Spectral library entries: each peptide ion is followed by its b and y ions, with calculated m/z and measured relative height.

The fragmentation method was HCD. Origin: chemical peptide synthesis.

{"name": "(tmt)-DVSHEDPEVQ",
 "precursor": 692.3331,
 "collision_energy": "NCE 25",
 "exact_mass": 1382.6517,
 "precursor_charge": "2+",
 "m_z": [147.076,246.145,345.197,399.203,444.266,456.717,472.240,505.243,531.298,569.764,587.267,619.299,668.357,797.399,912.426,1138.521,1237.590],
 "rel_int": [3.0,6.0,1.0,2.0,1.0,20.0,25.0,4.0,2.0,93.0,3.0,100.0,6.0,9.0,33.0,3.0,2.0],
 "assignment": ["y1","y2","b1","b5^2+","b2","b6^2+","y4","b7^2+","b3","b8^2+","y5","b9^2+","b4","b5","b6","b8","b9"]}

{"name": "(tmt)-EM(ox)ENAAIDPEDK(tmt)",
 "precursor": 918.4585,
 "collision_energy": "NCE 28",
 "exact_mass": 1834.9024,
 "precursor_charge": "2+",
 "m_z": [359.213,376.276,491.303,506.248,635.291,717.398,749.334,820.371,832.425,891.408,945.509,1004.492,1016.546,1119.519,1460.641],
 "rel_int": [6.7,36.7,8.3,1.7,3.3,100.0,1.7,3.3,8.3,5.0,3.3,3.3,3.3,25.0,1.7],
 "assignment": ["b1","y1","y2","b2","b3","y4","b4","b5","y5","b6","y6","b7","y7","b8","b11"]}

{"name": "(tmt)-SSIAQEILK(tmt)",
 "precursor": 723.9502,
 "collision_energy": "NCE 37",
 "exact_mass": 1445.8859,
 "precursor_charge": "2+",
 "m_z": [317.202,376.276,404.234,489.360,517.318,588.355,602.444,716.414,731.486,845.457,859.545,930.582,958.541,1043.666,1071.625,1130.698],
 "rel_int": [30.0,100.0,50.0,52.0,43.0,44.0,30.0,39.0,21.0,65.0,21.0,42.0,41.0,6.0,20.0,10.0],
 "assignment": ["b1","y1","b2","y2","b3","b4","y3","b5","y4","b6","y5","y6","b7","y7","b8","y8"]}

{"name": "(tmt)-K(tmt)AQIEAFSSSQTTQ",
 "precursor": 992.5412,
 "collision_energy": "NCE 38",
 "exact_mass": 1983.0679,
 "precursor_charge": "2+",
 "m_z": [147.076,248.124,349.172,477.230,587.428,623.882,658.465,667.398,710.914,754.430,786.524,818.459,899.608,1028.651,1099.688,1246.756,1333.788,1420.820,1507.852],
 "rel_int": [89.6,60.4,10.3,3.4,67.2,100.0,15.5,70.7,24.1,31.0,67.2,20.7,37.9,67.2,50.0,29.3,12.1,5.2,3.4],
 "assignment": ["y1","y2","y3","y4","b1","b7^2+","b2","b8^2+","b9^2+","b10^2+","b3","b11^2+","b4","b5","b6","b7","b8","b9","b10"]}

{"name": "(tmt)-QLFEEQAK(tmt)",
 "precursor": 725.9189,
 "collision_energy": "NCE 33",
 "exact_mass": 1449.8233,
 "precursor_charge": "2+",
 "m_z": [358.229,376.276,447.313,471.313,575.371,618.381,704.414,747.424,833.457,876.466,980.525,1004.525,1075.562,1093.609],
 "rel_int": [100.0,52.0,34.0,72.0,46.0,43.0,55.0,47.0,49.0,45.0,81.0,46.0,29.0,84.0],
 "assignment": ["b1","y1","y2","b2","y3","b3","y4","b4","y5","b5","y6","b6","b7","y7"]}

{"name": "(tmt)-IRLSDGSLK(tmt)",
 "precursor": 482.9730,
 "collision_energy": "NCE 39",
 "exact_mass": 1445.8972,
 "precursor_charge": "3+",
 "m_z": [250.181,306.723,343.254,350.239,376.276,407.753,436.264,479.780,489.360,576.392,633.413,748.440,814.498],
 "rel_int": [7.0,1.0,3.0,7.0,19.0,100.0,1.0,1.0,6.0,4.0,51.0,2.0,2.0],
 "assignment": ["b2^2+","b3^2+","b1","b4^2+","y1","b5^2+","b6^2+","b7^2+","y2","y3","y4","y5","b5"]}

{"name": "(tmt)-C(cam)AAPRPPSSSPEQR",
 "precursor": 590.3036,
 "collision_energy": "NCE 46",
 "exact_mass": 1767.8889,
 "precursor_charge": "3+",
 "m_z": [175.119,303.178,390.201,393.218,444.215,461.238,492.741,529.273,532.275,533.787,577.303,616.305,620.819,629.328,703.337,733.867,790.369,887.422,984.474],
 "rel_int": [92.0,84.0,63.0,17.0,4.0,92.0,12.0,18.0,100.0,8.0,7.0,11.0,7.0,9.0,14.0,5.0,25.0,38.0,42.0],
 "assignment": ["y1","y2","b1","b5^2+","y8^2+","b2","y9^2+","y4","b3","b8^2+","b9^2+","y5","b10^2+","b4","y6","b12^2+","y7","y8","y9"]}

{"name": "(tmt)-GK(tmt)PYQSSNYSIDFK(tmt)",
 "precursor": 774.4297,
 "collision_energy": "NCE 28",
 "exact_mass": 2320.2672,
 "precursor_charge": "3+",
 "m_z": [287.192,322.728,371.255,376.231,376.276,452.786,516.816,523.344,560.332,603.848,638.371,644.450,660.869,742.401,751.455,785.917,838.487,842.459,899.972,1001.551,1032.624,1115.593,1202.625,1289.657,1320.731],
 "rel_int": [4.0,21.0,2.0,2.0,33.0,14.0,43.0,100.0,27.0,28.0,59.0,14.0,70.0,55.0,31.0,46.0,48.0,13.0,38.0,10.0,2.0,5.0,4.0,4.0,2.0],
 "assignment": ["b1","b2^2+","b3^2+","y4^2+","y1","b4^2+","b5^2+","y2","b6^2+","b7^2+","y3","b2","b8^2+","b9^2+","y4","b10^2+","y5","b11^2+","b12^2+","y6","b5","y7","y8","y9","b8"]}

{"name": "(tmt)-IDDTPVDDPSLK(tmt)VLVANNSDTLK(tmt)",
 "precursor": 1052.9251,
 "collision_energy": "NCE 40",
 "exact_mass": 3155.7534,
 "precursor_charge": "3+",
 "m_z": [343.254,376.276,458.281,489.360,573.308,590.407,674.356,705.434,771.409,792.466,870.477,877.982,880.538,906.509,927.517,937.080,984.059,985.504,1020.552,1029.122,1033.593,1091.589,1100.531,1190.658,1303.742,1397.700,1402.810],
 "rel_int": [20.0,47.0,30.0,16.0,100.0,32.0,27.0,7.0,3.0,7.0,7.0,14.0,3.0,6.0,8.0,2.0,7.0,24.0,12.0,13.0,2.0,21.0,42.0,11.0,12.0,3.0,6.0],
 "assignment": ["b1","y1","b2","y2","b3","y3","b4","y4","b5","y5","b6","b12^2+","y12^2+","y6","b13^2+","y13^2+","b14^2+","b7","y7","y15^2+","b15^2+","y8","b8","y9","y10","b11","y11"]}

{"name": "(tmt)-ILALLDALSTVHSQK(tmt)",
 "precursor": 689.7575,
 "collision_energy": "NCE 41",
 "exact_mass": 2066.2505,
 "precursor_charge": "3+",
 "m_z": [343.254,364.716,376.276,414.250,456.338,464.774,504.334,508.290,527.375,591.366,600.351,640.460,728.425,753.544,827.494,868.570,928.541,939.608,1015.573,1052.692,1128.657,1139.724,1199.695,1314.721],
 "rel_int": [24.0,30.0,31.0,3.0,25.0,2.0,34.0,3.0,61.0,100.0,2.0,91.0,54.0,23.0,11.0,83.0,6.0,55.0,10.0,12.0,3.0,4.0,2.0,2.0],
 "assignment": ["b1","y4^2+","y1","y5^2+","b2","y6^2+","y2","y7^2+","b3","y3","y9^2+","b4","y4","b5","y5","b6","y6","b7","y7","b8","y8","b9","y9","y10"]}

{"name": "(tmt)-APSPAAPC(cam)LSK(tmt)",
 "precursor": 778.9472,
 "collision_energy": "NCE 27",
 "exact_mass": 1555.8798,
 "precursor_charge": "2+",
 "m_z": [301.207,376.276,398.260,417.241,452.760,463.308,485.292,536.805,576.392,580.321,628.847,653.382,724.419,736.422,833.475,904.512,975.549,1072.602,1094.587,1159.634,1181.619,1256.687],
 "rel_int": [100.0,11.0,3.0,4.0,1.0,9.0,18.0,13.0,3.0,2.0,33.0,8.0,22.0,1.0,37.0,6.0,1.0,9.0,2.0,2.0,2.0,28.0],
 "assignment": ["b1","y1","b2","y5^2+","y6^2+","y2","b3","y8^2+","y3","y9^2+","y10^2+","b5","b6","y4","y5","y6","y7","y8","b9","y9","b10","y10"]}

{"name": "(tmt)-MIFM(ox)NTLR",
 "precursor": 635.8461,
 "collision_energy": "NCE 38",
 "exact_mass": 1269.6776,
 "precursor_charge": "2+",
 "m_z": [175.119,288.203,361.211,389.251,474.295,503.294,621.363,768.399,797.397,882.442,983.489],
 "rel_int": [100.0,17.0,66.0,8.0,58.0,13.0,49.0,10.0,5.0,5.0,4.0],
 "assignment": ["y1","y2","b1","y3","b2","y4","b3","b4","y6","b5","b6"]}

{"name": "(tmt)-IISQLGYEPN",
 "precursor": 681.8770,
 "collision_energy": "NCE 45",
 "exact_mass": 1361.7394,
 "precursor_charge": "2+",
 "m_z": [133.061,230.114,343.254,456.338,543.370,671.429,784.513,841.534],
 "rel_int": [27.0,100.0,59.0,34.0,26.0,42.0,13.0,20.0],
 "assignment": ["y1","y2","b1","b2","b3","b4","b5","b6"]}